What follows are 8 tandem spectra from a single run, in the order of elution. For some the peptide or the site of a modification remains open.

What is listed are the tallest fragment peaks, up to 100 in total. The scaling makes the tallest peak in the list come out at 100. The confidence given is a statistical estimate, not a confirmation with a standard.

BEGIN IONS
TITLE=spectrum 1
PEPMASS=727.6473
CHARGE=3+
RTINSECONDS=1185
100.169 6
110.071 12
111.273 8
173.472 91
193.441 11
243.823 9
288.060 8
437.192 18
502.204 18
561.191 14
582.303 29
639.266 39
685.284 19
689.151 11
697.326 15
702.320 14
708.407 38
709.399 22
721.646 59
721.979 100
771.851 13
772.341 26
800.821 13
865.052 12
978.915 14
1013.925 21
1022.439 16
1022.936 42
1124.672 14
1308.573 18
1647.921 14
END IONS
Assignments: y(6) = 582.30 | y(7) = 697.33 | y(13) = 1308.57 | y(15)++ = 771.85 | y(18)++ = 978.92 | y(19)++ = 1022.44 | b(4) = 502.20 | b(5) = 639.27 | b(7)++ = 437.19 | y(19)-NH3++ = 1013.93 | p-H2O+++ = 721.65 | p-NH3+++ = 721.98 | imm(H) = 110.07
Rank 1: HSNYHPHGYGGYNN(deam)GSGPHK (confidence 0.90)
Error: -0.4 ppm | Explained intensity: 50% | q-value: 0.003

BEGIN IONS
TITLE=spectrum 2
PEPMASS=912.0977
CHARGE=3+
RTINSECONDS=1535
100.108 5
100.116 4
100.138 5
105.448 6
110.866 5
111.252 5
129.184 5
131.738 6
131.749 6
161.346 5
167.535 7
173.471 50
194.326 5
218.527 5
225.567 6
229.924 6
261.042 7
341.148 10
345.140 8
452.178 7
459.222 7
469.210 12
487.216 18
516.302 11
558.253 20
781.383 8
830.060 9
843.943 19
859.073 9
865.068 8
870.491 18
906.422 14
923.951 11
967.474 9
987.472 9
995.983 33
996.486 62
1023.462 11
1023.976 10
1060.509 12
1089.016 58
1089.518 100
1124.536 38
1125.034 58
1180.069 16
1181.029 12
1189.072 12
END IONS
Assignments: y(5) = 516.30 | y(8) = 870.49 | y(16)++ = 843.94 | y(17)++ = 923.95 | y(18)++ = 967.47 | y(19)++ = 995.98 | y(20)++ = 1060.51 | y(21)++ = 1089.02 | y(22)++ = 1124.54 | b(5) = 487.22 | b(6) = 558.25 | y(19)-NH3++ = 987.47 | b(4)-H2O = 341.15 | a(5) = 459.22 | p-NH3+++ = 906.42 | int(SEQ) = 345.14 | y(19)++ isotope = 996.49 | y(21)++ isotope = 1089.52 | y(22)++ isotope = 1125.03
Rank 1: AASEQAGEGSC(cam)PVATSSHHPEKPTSVL (confidence 0.90)
Error: +1.8 ppm | Explained intensity: 67% | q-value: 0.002 | Peptide ends: one end was not made by the enzyme

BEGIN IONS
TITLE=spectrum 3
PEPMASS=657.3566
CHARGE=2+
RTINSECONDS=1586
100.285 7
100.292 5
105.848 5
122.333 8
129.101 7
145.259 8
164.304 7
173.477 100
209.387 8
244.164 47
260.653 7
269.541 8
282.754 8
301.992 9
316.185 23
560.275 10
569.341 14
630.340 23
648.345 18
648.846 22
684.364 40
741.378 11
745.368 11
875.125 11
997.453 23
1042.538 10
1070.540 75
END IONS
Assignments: y(2) = 244.16 | y(6) = 630.34 | y(7) = 745.37 | b(5) = 569.34 | b(6) = 684.36 | b(7) = 741.38 | b(10) = 1070.54 | y(1)-H2O = 129.10 | p-H2O++ = 648.35 | p-NH3++ = 648.85
Rank 1: RAEIVN(deam)GLSEPK (confidence 0.80)

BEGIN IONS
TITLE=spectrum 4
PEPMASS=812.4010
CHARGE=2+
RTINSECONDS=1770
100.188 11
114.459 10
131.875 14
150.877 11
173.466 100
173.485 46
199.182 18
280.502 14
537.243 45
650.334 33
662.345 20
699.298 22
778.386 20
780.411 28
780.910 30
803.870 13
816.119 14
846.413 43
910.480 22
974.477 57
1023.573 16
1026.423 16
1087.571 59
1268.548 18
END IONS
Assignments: y(7) = 846.41 | y(9) = 974.48 | y(10) = 1087.57 | y(12)++ = 662.35 | b(5) = 537.24 | b(6) = 650.33 | b(8) = 778.39 | y(9)-CH4SO = 910.48
Rank 1: N(deam)GQHVLGAPNAM(ox)LER (confidence 0.65)

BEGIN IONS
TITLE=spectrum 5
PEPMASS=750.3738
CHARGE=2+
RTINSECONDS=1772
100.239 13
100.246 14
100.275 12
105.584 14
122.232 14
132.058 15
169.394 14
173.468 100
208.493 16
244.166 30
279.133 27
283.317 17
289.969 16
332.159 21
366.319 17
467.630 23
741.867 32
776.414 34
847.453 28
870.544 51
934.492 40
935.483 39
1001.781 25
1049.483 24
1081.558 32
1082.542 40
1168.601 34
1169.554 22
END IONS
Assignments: y(2) = 244.17 | y(7) = 776.41 | y(8) = 847.45 | y(9) = 934.49 | y(10) = 1081.56 | y(11) = 1168.60 | b(3) = 332.16 | p-NH3++ = 741.87
Rank 1: PSFSFSATSSEKPK (confidence 0.90)
Error: +1.8 ppm | Explained intensity: 33% | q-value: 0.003

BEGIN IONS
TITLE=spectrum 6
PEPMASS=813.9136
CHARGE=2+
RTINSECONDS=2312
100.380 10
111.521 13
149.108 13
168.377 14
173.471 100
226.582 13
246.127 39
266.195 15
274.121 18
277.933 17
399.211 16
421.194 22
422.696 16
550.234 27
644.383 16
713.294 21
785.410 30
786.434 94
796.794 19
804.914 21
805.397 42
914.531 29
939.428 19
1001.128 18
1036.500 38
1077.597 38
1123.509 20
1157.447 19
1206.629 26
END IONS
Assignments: y(7) = 786.43 | y(8) = 914.53 | y(9) = 1077.60 | y(10) = 1206.63 | b(2) = 274.12 | b(3) = 421.19 | b(4) = 550.23 | b(5) = 713.29 | a(2) = 246.13 | p-H2O++ = 804.91 | p-NH3++ = 805.40
Rank 1: C(cam)LFEYKPLTAEQK (confidence 0.90)
Error: +0.2 ppm | Explained intensity: 48% | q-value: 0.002 | Peptide ends: one end was not made by the enzyme

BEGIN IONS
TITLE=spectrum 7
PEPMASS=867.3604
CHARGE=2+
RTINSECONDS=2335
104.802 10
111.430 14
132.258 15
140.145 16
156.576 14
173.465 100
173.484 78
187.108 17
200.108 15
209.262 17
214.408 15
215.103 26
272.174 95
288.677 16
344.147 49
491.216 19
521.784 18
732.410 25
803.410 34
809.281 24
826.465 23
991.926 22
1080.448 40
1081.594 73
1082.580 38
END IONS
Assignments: y(2) = 272.17 | y(9) = 1080.45 | b(2) = 215.10 | b(3) = 344.15 | b(4) = 491.22 | a(2) = 187.11
Rank 1: DVEFYPNM(ox)N(deam)GYDPR (confidence 0.30); DVEFYPN(deam)M(ox)NGYDPR (confidence 0.10)

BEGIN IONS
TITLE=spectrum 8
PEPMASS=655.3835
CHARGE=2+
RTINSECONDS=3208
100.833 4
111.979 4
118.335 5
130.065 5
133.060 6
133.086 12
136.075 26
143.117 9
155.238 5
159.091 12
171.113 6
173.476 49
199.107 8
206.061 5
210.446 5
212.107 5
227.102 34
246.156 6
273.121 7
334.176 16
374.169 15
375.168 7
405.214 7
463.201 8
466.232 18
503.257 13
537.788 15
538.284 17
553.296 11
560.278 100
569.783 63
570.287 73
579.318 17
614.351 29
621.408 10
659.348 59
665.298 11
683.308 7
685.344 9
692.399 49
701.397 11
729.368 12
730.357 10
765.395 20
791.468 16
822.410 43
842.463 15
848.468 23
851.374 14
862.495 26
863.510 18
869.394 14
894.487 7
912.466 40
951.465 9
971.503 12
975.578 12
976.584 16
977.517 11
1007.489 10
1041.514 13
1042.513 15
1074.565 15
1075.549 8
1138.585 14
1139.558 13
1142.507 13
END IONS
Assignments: y(6) = 692.40 | y(7) = 791.47 | y(8) = 862.50 | y(9) = 975.58 | b(2) = 171.11 | b(3) = 334.18 | a(2) = 143.12 | imm(Y) = 136.08 | y(9) isotope = 976.58
Rank 1: LGYLAVPTFISK with an M+1 precursor (confidence 0.75)

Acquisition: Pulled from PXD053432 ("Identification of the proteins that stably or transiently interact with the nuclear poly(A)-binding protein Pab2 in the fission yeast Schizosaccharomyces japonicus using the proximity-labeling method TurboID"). The biological material was derived from Schizosaccharomyces japonicus. The study asks which proteins stably or transiently associate with the nuclear poly(A)-binding protein Pab2 in fission yeast Schizosaccharomyces japonicus, as part of work on Pab2's role in centromeric heterochromatin. Biotinylated proteins from a strain expressing Pab2-TurboID were compared with those from the untagged parental strain. enzyme=trypsin. Which instrument and fragmentation? Orbitrap Fusion and HCD.